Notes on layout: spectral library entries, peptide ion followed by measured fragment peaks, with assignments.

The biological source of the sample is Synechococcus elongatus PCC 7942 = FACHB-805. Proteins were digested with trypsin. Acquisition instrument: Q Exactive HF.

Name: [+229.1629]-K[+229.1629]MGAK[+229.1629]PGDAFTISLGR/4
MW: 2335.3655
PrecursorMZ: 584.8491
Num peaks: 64
110.07 16
112.09 13 imm R-NH3
116.07 9
120.08 41 imm F
136.08 27
144.08 7
158.09 29 y1-NH3
159.13 7
172.11 8
175.12 59 y1
176.16 10
187.14 8
188.16 11
201.12 7
215.11 18 y2-NH3
230.17 100 whole tag
232.14 10 y2
243.15 15
248.18 28
280.22 17
294.22 9 b1^2+
315.26 10
343.25 16
376.28 11
392.60 15
409.77 8
432.26 24 y4
442.32 9
477.32 12
491.63 82 b8^3+
515.31 18 b9^3+
523.83 15
531.28 7
533.82 8
545.34 14 y5
555.00 13
564.34 18 b10^3+
566.79 16
592.01 11
598.02 16 b11^3+
616.33 8
627.40 17
646.39 18 y6
657.88 11
658.38 22
683.34 7
684.34 9
726.75 24
727.09 50
727.35 10
736.95 16 b8^2+
774.47 14
783.41 10
793.46 11 y7
826.42 14
863.55 12
864.49 38 y8
900.41 27
1010.55 16
1011.07 10
1011.55 30
1012.07 14
1036.54 7 y10
1133.60 29 y11
Confidence: high